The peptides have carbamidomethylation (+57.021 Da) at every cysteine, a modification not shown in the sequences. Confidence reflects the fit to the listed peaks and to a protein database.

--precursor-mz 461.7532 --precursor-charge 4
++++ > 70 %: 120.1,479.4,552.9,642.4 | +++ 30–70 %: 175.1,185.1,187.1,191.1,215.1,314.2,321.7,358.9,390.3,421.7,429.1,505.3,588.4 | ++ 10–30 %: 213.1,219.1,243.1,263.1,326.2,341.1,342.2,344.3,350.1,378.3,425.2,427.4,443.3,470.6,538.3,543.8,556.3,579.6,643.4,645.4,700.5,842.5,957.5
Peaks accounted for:
mz,ion
175.1,y1
390.3,y3
505.3,y4
642.4,y5
321.7,y5++
378.3,y6++
842.5,y7
957.5,y8
479.4,y8++
552.9,y9++
588.4,y10++
215.1,b2
314.2,b3
427.4,b4
556.3,b5
543.8,y9-H2O++
700.5,y12-H2O++
538.3,b5-H2O
187.1,a2
120.1,immonium F
643.4,y5 iso1
Putative peptide: TLVLEIAFDSIHDSKR [high, 99%]
Mods: none; Bonds covered: 13 of 15; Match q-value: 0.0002; Observed mass: 1842.984 Da

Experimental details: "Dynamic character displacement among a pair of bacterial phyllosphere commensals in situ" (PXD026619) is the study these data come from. Species in the dataset: Rhizobium sp. Leaf68 and Sphingomonas sp. Leaf257. Peptides were produced with trypsin as the protease. The fragmentation method was HCD, and the measurements were made on Orbitrap Fusion. The fragment scans are low resolution (about ±0.5 m/z).